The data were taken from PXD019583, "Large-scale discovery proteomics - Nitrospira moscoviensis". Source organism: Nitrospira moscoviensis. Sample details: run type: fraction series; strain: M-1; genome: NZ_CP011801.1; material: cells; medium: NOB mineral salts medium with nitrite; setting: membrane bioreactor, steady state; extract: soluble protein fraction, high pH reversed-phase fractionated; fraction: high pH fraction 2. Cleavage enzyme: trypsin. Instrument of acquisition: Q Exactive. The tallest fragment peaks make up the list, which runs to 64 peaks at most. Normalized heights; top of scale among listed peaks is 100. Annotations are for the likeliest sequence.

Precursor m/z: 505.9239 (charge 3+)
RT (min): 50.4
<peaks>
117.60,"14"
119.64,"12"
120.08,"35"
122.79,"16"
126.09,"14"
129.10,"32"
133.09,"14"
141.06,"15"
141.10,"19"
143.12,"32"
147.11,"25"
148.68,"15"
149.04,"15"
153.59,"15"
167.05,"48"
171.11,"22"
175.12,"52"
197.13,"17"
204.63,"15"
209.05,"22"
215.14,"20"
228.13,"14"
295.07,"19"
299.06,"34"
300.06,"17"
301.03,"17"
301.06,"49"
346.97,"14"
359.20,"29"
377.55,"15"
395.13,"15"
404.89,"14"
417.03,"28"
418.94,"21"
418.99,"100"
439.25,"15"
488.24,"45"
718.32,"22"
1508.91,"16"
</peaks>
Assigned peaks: 143.12 -> a2; 171.11 -> b2; 175.12 -> y1; 359.20 -> y3; 488.24 -> y4; 718.32 -> y6
Interpretation: GLQIESVATEESPR [high]
Mods: none | Formula: C63H106N18O25 | Bond coverage: 5 of 13 | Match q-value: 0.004 | Protein match: Protein argonaute (NITMOv2_3729, A0A0K2GGQ5) | Position in protein: 413-426